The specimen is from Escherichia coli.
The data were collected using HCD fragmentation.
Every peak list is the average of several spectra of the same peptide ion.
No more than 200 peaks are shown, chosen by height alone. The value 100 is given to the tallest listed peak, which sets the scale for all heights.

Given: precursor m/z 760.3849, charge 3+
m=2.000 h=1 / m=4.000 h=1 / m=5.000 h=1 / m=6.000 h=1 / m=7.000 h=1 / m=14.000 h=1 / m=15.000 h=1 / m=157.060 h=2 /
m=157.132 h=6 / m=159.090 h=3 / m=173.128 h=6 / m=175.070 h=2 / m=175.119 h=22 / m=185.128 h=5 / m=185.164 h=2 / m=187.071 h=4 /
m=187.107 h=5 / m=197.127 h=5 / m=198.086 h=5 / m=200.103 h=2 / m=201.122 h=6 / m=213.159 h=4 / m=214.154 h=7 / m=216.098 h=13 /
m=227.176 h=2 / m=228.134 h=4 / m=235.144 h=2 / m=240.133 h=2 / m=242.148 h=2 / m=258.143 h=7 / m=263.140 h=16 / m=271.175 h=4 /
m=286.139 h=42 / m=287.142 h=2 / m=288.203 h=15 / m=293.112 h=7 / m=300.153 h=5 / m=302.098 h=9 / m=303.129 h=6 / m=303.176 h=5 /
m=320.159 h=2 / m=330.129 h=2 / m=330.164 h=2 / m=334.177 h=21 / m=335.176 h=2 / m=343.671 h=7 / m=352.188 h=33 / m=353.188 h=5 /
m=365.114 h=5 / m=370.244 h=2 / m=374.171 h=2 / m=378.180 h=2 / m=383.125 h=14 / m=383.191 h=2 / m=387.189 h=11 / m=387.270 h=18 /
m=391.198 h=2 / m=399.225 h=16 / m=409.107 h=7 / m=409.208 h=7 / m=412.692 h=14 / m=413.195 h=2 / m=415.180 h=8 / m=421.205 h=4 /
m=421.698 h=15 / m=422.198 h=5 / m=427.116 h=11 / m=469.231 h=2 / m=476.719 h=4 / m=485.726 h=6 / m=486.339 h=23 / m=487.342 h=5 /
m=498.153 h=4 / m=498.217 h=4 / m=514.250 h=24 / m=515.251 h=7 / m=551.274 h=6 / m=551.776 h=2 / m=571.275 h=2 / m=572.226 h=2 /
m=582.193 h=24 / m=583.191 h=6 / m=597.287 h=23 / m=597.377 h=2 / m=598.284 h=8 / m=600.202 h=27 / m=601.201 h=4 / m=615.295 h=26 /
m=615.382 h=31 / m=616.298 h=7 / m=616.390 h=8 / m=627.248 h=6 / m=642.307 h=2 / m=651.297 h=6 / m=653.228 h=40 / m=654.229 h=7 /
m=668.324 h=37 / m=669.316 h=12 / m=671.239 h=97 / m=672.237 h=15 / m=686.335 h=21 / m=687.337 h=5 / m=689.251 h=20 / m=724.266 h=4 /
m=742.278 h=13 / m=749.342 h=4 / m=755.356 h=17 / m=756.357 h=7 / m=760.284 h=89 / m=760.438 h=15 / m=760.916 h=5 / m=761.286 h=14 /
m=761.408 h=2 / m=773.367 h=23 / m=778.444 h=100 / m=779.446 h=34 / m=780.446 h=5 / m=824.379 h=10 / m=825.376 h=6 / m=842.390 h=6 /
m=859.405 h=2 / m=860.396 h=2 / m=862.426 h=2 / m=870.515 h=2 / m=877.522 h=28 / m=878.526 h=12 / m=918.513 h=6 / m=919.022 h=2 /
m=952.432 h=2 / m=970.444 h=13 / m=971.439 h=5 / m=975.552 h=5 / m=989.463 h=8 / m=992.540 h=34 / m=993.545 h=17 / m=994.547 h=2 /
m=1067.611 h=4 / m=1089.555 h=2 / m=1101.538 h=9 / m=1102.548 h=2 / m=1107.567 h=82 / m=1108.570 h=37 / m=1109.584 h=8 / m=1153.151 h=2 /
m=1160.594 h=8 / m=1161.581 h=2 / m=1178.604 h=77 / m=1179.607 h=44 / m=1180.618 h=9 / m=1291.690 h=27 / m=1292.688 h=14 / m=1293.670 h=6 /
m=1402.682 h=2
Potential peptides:
1. (+57.02)-LDLDTASSQLADDVYEVVLR (70%)
2. LD(+57.02)LDTASSQLADDVYEVVLR (30%)
Labelled peaks (best match): 175.119 (y1) | 288.203 (y2) | 387.270 (y3) | 486.339 (y4) | 615.382 (y5) | 778.444 (y6) | 992.540 (y8) | 1107.567 (y9) | 1178.604 (y10) | 1291.690 (y11) | 286.139 (b2) | 399.225 (b3) | 514.250 (b4) | 615.295 (b5) | 686.335 (b6) | 773.367 (b7) | 860.396 (b8) | 1101.538 (b10) | 271.175 (y2-17) | 370.244 (y3-17) | 597.377 (y5-18) | 1089.555 (y9-18) | 1160.594 (y10-18) | 1161.581 (y10-17) | 597.287 (b5-18) | 668.324 (b6-18) | 755.356 (b7-18) | 842.390 (b8-18) | 970.444 (b9-18) | 258.143 (a2) | 157.060 (int(SS-18)) | 157.132 (int(LA-28)) | 175.070 (int(SS)) | 185.128 (int(LA)) | 185.164 (int(VL-28)) | 187.071 (int(AD)) | 198.086 (int(SQ-18)) | 213.159 (int(VL)) | 214.154 (int(QL-28)) | 216.098 (int(SQ)) | 235.144 (int(VY-28)) | 242.148 (int(QL)) | 263.140 (int(VY)) | 293.112 (int(YE)) | 300.153 (int(LAD)) | 302.098 (int(ADD)) | 303.129 (int(SSQ)) | 330.129 (int(DDV)) | 330.164 (int(LDT)) | 374.171 (int(ASSQ)) | 415.180 (int(LADD)) | 287.142 (b2 M+1) | 487.342 (y4 M+1) | 515.251 (b4 M+1) | 598.284 (b5-18 M+1) | 616.298 (b5 M+1) | 616.390 (y5 M+1) | 669.316 (b6-18 M+1) | 687.337 (b6 M+1) | 756.357 (b7-18 M+1) | 779.446 (y6 M+1) | 780.446 (y6 M+2) | 971.439 (b9-18 M+1) | 993.545 (y8 M+1) | 994.547 (y8 M+2) | 1102.548 (b10 M+1) | 1108.570 (y9 M+1) | 1109.584 (y9 M+2) | 1179.607 (y10 M+1) | 1180.618 (y10 M+2) | 1292.688 (y11 M+1) | 1293.670 (y11 M+2)